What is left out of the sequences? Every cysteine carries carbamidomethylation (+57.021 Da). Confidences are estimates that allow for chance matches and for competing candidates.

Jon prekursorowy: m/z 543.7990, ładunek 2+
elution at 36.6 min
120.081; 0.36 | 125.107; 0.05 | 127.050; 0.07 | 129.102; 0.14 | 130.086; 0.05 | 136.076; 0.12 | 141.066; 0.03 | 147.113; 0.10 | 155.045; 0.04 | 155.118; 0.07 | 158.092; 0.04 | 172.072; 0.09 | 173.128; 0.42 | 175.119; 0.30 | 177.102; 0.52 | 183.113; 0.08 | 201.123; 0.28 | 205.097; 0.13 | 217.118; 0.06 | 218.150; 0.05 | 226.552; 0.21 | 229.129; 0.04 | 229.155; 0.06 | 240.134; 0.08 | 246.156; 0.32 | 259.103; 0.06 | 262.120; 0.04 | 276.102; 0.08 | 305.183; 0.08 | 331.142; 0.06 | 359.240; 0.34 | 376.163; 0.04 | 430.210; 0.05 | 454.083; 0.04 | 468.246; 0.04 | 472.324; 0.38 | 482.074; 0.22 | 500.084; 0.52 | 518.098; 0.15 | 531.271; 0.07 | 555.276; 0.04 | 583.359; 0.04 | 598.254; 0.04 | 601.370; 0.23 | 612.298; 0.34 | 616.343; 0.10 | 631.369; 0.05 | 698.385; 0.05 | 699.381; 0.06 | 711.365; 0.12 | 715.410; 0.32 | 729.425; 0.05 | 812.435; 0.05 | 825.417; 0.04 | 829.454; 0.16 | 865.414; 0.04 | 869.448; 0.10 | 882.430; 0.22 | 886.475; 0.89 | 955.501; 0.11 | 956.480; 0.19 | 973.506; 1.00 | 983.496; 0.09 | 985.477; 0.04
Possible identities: {"LSGNNELLAR": 0.99}
Mods: none; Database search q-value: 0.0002; Protein match: Succinate--CoA ligase (CBS1_09670, A0ABX5QU26); Position in protein: 310-319; Measured neutral mass: 1085.583 Da; Residues whose order the peaks leave open: none
Assigned peaks:
  158.092 y1-NH3
  172.072 internal-GN
  173.128 a2
  175.119 y1
  183.113 b2-H2O
  201.123 b2
  229.129 y2-NH3
  240.134 b3-H2O
  246.156 y2
  259.103 internal-SGN
  359.240 y3
  472.324 y4
  583.359 y5-H2O
  601.370 y5
  698.385 y6-NH3
  715.410 y6
  829.454 y7
  869.448 y8-NH3
  886.475 y8
  955.501 y9-H2O
  956.480 y9-NH3
  973.506 y9

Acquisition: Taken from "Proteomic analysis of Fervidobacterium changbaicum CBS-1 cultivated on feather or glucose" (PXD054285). The material is from Fervidobacterium changbaicum. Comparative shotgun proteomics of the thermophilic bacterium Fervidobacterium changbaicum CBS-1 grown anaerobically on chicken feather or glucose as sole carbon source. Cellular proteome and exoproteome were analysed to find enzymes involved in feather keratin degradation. Experimental condition: strain: CBS-1; genome: CP026721. Enzyme: trypsin. The measurements were made on Orbitrap Exploris 480.